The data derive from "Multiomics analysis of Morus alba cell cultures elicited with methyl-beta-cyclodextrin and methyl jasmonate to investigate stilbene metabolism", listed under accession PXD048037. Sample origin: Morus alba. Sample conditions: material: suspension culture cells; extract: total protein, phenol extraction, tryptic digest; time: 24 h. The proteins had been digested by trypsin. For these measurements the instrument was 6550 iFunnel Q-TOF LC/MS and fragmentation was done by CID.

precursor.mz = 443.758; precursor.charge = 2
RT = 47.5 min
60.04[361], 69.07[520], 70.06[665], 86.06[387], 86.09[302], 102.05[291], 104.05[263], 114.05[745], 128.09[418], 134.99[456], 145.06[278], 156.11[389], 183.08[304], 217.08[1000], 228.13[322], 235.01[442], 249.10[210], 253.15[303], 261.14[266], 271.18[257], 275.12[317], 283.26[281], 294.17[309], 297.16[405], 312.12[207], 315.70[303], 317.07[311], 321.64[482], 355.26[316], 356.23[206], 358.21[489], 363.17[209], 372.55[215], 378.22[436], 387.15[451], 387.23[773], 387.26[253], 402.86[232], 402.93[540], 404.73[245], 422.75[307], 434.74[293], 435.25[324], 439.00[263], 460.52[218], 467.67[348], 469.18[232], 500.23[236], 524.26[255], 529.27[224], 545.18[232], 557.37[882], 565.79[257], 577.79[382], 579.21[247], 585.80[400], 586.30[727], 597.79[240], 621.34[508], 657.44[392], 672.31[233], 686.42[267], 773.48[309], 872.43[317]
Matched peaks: imm. S at 60.04; a1 at 86.06; imm. L/I at 86.09; imm. E at 102.05; b1 at 114.05; b2-H2O at 183.08; y2-NH3 at 271.18; b3-H2O at 312.12; y7-H2O^2+ at 378.22; b4 at 387.15; y7^2+ at 387.23; prec-H2O^2+ at 434.74; b5 at 500.23; y5 at 557.37; y6 at 686.42
Potential peptides:
* [+42.0106]-ASEGLVLR (highly likely)
Mods: acetylation on the N-terminus | Calculated mass: 885.4920 Da | Bond coverage: 5 of 7 | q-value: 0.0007 | Protein match: Guanine nucleotide-binding protein subunit beta-like protein (L484_017402, W9R532) | Neutral mass: 885.501 Da | Residues the ladder does not order: V6-R8